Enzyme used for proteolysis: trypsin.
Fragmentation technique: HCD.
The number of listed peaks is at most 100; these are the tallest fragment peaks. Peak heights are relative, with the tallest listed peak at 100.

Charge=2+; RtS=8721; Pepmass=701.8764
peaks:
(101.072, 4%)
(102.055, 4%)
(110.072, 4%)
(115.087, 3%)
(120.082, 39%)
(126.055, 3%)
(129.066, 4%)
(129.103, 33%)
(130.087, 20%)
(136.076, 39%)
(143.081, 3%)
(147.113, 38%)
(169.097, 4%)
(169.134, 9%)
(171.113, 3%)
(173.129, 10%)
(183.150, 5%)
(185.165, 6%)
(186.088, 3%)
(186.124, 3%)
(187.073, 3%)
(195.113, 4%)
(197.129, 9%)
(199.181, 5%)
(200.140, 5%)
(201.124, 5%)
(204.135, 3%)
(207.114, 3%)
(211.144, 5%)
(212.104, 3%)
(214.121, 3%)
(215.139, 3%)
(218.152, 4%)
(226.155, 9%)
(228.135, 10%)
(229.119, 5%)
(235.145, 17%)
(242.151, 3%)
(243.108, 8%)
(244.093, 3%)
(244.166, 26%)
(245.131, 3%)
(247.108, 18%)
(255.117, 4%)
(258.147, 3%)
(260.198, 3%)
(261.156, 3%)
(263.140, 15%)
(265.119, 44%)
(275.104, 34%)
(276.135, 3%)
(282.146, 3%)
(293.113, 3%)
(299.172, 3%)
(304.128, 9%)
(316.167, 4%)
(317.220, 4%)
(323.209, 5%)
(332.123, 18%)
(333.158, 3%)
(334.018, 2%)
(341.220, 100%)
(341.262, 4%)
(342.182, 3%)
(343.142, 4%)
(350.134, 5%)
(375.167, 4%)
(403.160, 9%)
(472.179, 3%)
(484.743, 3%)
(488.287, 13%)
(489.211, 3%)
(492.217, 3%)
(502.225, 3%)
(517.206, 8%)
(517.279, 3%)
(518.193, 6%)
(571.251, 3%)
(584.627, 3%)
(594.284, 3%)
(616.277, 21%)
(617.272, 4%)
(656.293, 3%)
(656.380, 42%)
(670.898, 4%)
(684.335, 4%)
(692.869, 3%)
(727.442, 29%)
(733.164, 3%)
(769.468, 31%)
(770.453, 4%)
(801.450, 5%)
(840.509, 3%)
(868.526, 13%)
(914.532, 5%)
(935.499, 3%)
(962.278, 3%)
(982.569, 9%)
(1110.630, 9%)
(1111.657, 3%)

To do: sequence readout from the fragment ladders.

The neutral mass calculated from the precursor m/z 701.8764 and charge 2+ is 1401.738 Da.

Reading the y ions from the C-terminus, with water plus a proton (19.018) as the start:
y1 147.113: +128.095 = K
y2 244.166: +97.053 = P
y3 341.220: +97.054 = P
y4 488.287: +147.067 = F
y6 656.380: +168.093 = a gap (could be A + P, in either order)
y7 769.468: +113.088 = L/I
y8 868.526: +99.058 = V
y9 982.569: +114.043 = N
y(n) 1110.630: +128.061 = a gap (could be Q, or A + G, in either order)
From: last y ion; to: whole peptide (MH+); difference: 292.12 = a gap (could be E + Y, in either order)

b series from the N-terminal end, starting value H+ (1.007):
b2 293.113: +292.106 = a gap (could be E + Y, in either order)
b3 350.134: +57.021 = G

Between the cleavages of b 350.134 and y 982.569, by the precursor mass: 71.05 = A

That gives (292.106 Da)GANVL(168.093 Da)FPPK; these steps do not settle the rest. Read L as L or I.

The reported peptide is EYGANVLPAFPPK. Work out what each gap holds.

- EY: calculated 292.106, observed 292.106
- PA: calculated 168.090, observed 168.093
The peptide's calculated mass is 1401.729 Da.

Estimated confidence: confident
Peak identities:
y_1 147.113
y_2 244.166
y_3 341.220
y_4 488.287
y_6 656.380
y_7 769.468
y_8 868.526
y_9 982.569
y_11 1110.630
b_2 293.113
b_3 350.134
y_1-H2O 129.103
y_1-NH3 130.087
y_2-H2O 226.155
y_3-H2O 323.209
b_2-H2O 275.104
b_3-H2O 332.123
b_4-H2O 403.160
b_5-H2O 517.206
b_5-NH3 518.193
b_6-H2O 616.277
a_1 102.055
a_2 265.119
prec-H2O^2 692.869
GA-CO internal 101.072
GA internal 129.066
PA internal 169.097
LP-CO internal 183.150
AN internal 186.088
NV-CO internal 186.124
PP internal 195.113
LP internal 211.144
NV internal 214.121
GAN internal 243.108
FP internal 245.131
PAF internal 316.167
FPP internal 342.182
imm(F) 120.082
imm(Y) 136.076